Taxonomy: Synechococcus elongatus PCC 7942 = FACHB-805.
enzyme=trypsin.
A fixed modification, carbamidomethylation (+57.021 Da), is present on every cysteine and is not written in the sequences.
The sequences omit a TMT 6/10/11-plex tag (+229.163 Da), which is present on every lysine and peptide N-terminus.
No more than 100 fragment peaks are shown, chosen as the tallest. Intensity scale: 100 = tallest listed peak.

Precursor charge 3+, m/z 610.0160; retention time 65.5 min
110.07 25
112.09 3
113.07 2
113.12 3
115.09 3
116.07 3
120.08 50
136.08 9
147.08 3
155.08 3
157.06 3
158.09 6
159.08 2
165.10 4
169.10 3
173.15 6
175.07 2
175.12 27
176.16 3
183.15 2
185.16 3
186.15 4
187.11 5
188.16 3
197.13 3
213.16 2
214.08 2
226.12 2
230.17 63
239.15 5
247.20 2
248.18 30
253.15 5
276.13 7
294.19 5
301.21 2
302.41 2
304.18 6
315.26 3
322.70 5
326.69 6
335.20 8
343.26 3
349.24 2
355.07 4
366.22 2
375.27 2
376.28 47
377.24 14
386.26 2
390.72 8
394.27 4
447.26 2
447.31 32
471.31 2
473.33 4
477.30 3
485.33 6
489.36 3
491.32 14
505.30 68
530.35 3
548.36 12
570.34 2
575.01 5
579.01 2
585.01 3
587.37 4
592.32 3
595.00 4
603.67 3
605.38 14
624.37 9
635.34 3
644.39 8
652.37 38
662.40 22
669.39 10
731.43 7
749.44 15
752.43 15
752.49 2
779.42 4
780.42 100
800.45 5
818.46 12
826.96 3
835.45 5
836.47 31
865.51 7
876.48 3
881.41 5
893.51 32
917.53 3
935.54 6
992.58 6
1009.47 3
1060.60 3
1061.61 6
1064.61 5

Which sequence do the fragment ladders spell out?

Charge 3+ and m/z 610.0160 put the neutral mass of the precursor at 1827.026 Da.

y-ion ladder, read starting at the C-terminus, from H2O plus a proton (19.018):
y1 376.28: +357.26 = K(+229.16)
y2 447.31: +71.03 = A
y3 548.36: +101.05 = T
y4 605.38: +57.02 = G
y5 662.40: +57.02 = G
y6 749.44: +87.04 = S
y7 836.47: +87.03 = S
y8 935.54: +99.07 = V
Delta mass, final y ion to intact peptide (MH+): 892.49 = a gap, left open

b ions read from the N-terminal end; the starting point is a proton (1.007):
b1 377.24: +376.23 = F with the terminal +229.16
b2 505.30: +128.06 = Q
b3 652.37: +147.07 = F
b4 780.42: +128.05 = Q
b5 893.51: +113.09 = L/I
b6 992.58: +99.07 = V

matched_peptide = FQFQIVSSGGTAK; calculated_mass = 1827.030 Da. The masses do not tell L from I, so that choice is not read from the ladders.

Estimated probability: 99%
Marked peaks: 780.42 b4, 505.30 b2, 230.17 tag ion, 120.08 imm. F, 376.28 y1, 652.37 b3, 447.31 y2, 893.51 b5, 836.47 y7, 662.40 y5, 749.44 y6, 752.43 a4, 605.38 y4, 377.24 b1, 818.46 y7-H2O, 548.36 y3, 624.37 a3, 644.39 y5-H2O, 276.13 int QF, 865.51 a5, 731.43 y6-H2O, 935.54 y8, 1061.61 b7-H2O, 992.58 b6, 322.70 y5-H2O^2, 294.19 y4-H2O^2, 187.11 int VS, 587.37 y4-H2O, 169.10 int VS-H2O, 185.16 int IV-CO, 917.53 y8-H2O, 477.30 a2, 635.34 b3-NH3, 530.35 y3-H2O, 876.48 b5-NH3, 157.06 int SS-H2O, 147.08 int SS-CO, 349.24 a1, 213.16 int IV, 175.07 int SS, 159.08 int GT, 366.22 y6-H2O^2